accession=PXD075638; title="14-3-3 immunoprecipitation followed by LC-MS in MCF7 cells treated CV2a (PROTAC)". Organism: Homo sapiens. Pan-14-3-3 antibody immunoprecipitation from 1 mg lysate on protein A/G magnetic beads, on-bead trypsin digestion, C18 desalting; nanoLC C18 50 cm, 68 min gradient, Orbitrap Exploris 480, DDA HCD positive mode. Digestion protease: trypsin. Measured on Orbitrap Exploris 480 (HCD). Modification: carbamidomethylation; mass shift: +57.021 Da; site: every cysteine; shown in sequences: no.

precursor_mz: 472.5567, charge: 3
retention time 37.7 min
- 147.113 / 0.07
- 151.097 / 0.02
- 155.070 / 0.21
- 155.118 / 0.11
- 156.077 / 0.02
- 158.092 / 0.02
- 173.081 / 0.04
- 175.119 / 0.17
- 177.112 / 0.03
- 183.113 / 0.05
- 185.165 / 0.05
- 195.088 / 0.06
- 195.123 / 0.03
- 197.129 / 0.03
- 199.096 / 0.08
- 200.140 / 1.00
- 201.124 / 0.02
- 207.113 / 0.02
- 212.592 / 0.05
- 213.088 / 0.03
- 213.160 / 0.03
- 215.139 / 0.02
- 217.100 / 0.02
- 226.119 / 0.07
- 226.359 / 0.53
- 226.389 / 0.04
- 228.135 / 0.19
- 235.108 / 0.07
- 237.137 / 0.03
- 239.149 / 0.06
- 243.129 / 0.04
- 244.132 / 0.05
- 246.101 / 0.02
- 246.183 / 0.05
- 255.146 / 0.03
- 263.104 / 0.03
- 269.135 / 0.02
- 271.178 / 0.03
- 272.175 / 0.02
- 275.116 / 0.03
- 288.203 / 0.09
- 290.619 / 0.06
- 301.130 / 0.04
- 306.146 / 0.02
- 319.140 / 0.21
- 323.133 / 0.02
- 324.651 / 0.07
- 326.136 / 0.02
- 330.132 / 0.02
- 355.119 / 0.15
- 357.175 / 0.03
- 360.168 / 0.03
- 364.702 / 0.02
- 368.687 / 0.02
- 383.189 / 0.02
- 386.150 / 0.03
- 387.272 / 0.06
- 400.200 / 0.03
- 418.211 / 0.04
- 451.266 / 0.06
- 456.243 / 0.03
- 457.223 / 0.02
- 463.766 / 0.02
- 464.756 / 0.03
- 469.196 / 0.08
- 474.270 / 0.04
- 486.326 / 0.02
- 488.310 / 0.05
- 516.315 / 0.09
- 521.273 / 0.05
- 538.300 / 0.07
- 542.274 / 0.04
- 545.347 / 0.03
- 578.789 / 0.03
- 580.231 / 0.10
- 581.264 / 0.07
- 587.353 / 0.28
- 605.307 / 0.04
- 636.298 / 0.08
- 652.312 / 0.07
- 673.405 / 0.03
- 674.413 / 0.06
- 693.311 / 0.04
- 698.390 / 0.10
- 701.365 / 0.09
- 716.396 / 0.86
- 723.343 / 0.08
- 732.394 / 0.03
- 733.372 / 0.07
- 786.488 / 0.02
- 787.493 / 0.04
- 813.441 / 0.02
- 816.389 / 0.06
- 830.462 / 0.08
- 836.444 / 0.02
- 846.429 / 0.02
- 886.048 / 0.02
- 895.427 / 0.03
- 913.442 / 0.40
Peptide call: GHCPQLAAYVHY - 0.90
Modified residues: only the fixed ones; Elemental formula: C64H90N18O17S; Calculated monoisotopic mass: 1414.6452 Da; Precursor mass error: +2.2 ppm; Share of listed intensity explained: 12%; Taxon: Homo sapiens; Observed mass: 1414.648 Da; Order taken from the database: G1-H2, P4-Q5, H11-Y12
Matched peaks:
319.14  y2
418.21  y3
581.26  y4
652.31  y5
723.34  y6
836.44  y7
195.09  b2
355.12  b3
580.23  b5
290.62  b5^2
693.31  b6
301.13  y2-H2O
400.20  y3-H2O